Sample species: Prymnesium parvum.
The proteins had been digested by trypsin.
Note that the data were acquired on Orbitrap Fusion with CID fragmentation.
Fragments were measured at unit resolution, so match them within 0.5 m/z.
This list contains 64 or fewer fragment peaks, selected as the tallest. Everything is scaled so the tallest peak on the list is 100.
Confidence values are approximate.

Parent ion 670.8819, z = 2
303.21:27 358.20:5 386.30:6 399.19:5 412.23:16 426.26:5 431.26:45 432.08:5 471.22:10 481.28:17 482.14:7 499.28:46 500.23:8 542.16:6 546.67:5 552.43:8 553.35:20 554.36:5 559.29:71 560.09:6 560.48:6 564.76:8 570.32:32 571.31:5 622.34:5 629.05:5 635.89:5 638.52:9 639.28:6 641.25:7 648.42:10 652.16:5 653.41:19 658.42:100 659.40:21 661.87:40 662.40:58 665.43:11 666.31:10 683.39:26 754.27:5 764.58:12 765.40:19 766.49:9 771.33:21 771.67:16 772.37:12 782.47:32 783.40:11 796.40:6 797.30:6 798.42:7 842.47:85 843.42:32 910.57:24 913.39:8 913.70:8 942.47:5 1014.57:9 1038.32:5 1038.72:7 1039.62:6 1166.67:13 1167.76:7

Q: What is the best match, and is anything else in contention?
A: VLNTAAIVQQQR (0.99)

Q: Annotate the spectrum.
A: y2+ = 303.21 | y6++ = 386.30 | y3+ = 431.26 | y3+ iso1 = 432.08 | a5+ = 471.22 | b5-H2O+ = 481.28 | b5-H2O+ iso1 = 482.14 | b5+ = 499.28 | b5+ iso1 = 500.23 | b6-NH3+ = 553.35 | b6-NH3+ iso1 = 554.36 | y4+ = 559.29 | y4+ iso1 = 560.09 | y10++ = 564.76 | b6+ = 570.32 | b6+ iso1 = 571.31 | y5-NH3+ = 641.25 | y5+ = 658.42 | y5+ iso1 = 659.40 | prec-H2O++ = 661.87 | b7-H2O+ = 665.43 | b7+ = 683.39 | b8-NH3+ = 765.40 | b8-NH3+ iso1 = 766.49 | y6+ = 771.33 | b8+ = 782.47 | b8+ iso1 = 783.40 | y7+ = 842.47 | y7+ iso1 = 843.42 | b9+ = 910.57 | y8+ = 913.39 | y9+ = 1014.57 | b10+ = 1038.72 | b11+ = 1166.67 | b11+ iso1 = 1167.76

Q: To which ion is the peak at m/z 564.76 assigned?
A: The peak at m/z 564.76 is y10++: the last 10 residues (NTAAIVQQQR), charge 2+.